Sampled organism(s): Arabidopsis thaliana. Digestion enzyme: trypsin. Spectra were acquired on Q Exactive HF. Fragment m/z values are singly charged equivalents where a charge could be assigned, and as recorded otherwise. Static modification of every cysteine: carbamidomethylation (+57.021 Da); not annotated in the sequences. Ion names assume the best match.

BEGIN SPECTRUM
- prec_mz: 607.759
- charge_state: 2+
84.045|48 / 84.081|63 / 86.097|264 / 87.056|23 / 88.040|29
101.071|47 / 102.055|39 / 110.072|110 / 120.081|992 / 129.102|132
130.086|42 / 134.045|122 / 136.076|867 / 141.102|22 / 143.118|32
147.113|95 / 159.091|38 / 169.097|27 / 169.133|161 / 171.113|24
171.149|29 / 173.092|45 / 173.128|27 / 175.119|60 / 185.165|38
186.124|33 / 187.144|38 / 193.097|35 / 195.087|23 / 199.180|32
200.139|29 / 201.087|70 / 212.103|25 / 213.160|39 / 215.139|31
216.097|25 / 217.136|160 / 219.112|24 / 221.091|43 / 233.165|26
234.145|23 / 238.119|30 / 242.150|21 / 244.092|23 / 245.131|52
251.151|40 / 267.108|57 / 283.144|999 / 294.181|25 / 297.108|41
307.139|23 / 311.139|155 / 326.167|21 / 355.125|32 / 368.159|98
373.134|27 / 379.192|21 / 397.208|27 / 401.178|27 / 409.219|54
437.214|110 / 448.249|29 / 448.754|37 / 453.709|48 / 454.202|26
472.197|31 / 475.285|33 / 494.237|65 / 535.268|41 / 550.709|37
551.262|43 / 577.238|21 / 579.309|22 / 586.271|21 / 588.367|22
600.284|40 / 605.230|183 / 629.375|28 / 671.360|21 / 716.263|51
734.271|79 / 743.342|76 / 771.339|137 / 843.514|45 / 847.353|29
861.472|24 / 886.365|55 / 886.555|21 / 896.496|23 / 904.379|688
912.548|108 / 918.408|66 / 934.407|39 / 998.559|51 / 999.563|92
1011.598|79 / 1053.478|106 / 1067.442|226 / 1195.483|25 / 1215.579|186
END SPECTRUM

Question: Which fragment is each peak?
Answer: immonium E-H2O at 84.045 | immonium L/I at 86.097 | immonium D at 88.040 | immonium E at 102.055 | immonium H at 110.072 | immonium F at 120.081 | y1 at 134.045 | immonium Y at 136.076 | int(GI-CO) at 143.118 | int(GI) at 171.113 | int(YG-CO) at 193.097 | int(HG) at 195.087 | int(YG) at 221.091 | int(EH) at 267.108 | a2 at 283.144 | y2 at 297.108 | b2 at 311.139 | b3 at 368.159 | int(GIEH) at 437.214 | y6 at 605.230 | y7-H2O at 716.263 | y7 at 734.271 | y8 at 847.353 | y9-H2O at 886.365 | y9 at 904.379 | b9 at 918.408 | y10 at 1067.442

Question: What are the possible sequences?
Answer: FYGIEHGGGYD (prob. 0.99)

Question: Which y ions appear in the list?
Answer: y1, y2, y6, y7, y8, y9 and y10.

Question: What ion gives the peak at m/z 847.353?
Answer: m/z 847.353 represents y8, namely the last 8 residues (IEHGGGYD), charge 1+.

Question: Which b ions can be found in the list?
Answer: b2, b3 and b9.